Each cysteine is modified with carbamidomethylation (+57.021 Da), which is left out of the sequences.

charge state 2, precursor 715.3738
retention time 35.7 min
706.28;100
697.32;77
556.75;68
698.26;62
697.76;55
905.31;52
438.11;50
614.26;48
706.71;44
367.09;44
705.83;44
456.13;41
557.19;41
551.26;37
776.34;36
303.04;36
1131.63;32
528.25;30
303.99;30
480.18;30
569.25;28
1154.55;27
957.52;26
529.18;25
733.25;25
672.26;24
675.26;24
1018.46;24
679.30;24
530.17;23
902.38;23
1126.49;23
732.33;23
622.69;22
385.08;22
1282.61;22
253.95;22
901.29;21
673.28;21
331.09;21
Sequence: ILNALETTNNGNR
ID confidence: probable, 90%
Mods: none
Theoretical neutral mass: 1428.7321 Da
Mass error: +0.7 ppm
Intensity explained: 17%
Precursor neutral mass: 1428.733 Da
Peaks accounted for:
706.28;100 (p-H2O^2)
697.32;77 (none)
556.75;68 (none)
698.26;62 (none)
697.76;55 (none)
905.31;52 (y8)
438.11;50 (none)
614.26;48 (none)
706.71;44 (none)
367.09;44 (none)
705.83;44 (none)
456.13;41 (none)
557.19;41 (none)
551.26;37 (none)
776.34;36 (y7)
303.04;36 (none)
1131.63;32 (none)
528.25;30 (none)
303.99;30 (none)
480.18;30 (none)
569.25;28 (none)
1154.55;27 (none)
957.52;26 (none)
529.18;25 (none)
733.25;25 (none)
672.26;24 (none)
675.26;24 (y6)
1018.46;24 (y9)
679.30;24 (none)
530.17;23 (none)
902.38;23 (none)
1126.49;23 (none)
732.33;23 (none)
622.69;22 (none)
385.08;22 (none)
1282.61;22 (none)
253.95;22 (none)
901.29;21 (none)
673.28;21 (none)
331.09;21 (none)

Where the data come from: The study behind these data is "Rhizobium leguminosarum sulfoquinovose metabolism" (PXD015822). Sample: Rhizobium cf. leguminosarum. The sample: material: whole cell lysate; treatment: sulfoquinovose. The enzyme used for digestion was trypsin. The peptide ions were fragmented by CID; the mass spectrometer was LTQ Orbitrap Elite. Low-resolution MS/MS; allow 0.5 m/z on fragment masses.